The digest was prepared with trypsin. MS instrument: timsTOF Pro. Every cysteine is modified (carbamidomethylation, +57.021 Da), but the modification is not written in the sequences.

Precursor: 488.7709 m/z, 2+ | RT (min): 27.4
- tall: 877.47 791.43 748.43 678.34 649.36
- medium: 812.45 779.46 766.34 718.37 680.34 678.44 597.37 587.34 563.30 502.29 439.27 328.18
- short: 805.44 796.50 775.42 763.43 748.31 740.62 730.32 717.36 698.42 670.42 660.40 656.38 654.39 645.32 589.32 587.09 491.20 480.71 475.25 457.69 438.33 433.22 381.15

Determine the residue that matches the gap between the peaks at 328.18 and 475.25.
The residue matching the gap of 147.07 is phenylalanine (F), residue mass 147.07.

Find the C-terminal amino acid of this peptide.
R, that is, arginine.

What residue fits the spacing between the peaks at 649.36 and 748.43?
The interval measures 99.07 and matches valine (V), residue mass 99.07.

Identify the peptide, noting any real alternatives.
VEVFEVVR 95%

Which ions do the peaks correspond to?
- y5, 649.36
- y6, 748.43
- y7, 877.47
- b3, 328.18
- b4, 475.25

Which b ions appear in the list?
b3 and b4.

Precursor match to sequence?
The expected m/z is 488.7767, making the error -12.0 ppm.

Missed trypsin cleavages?
Count: 0.

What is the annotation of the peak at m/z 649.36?
The peak at m/z 649.36 comes from y5, that is, the last 5 residues (FEVVR), charge 1+.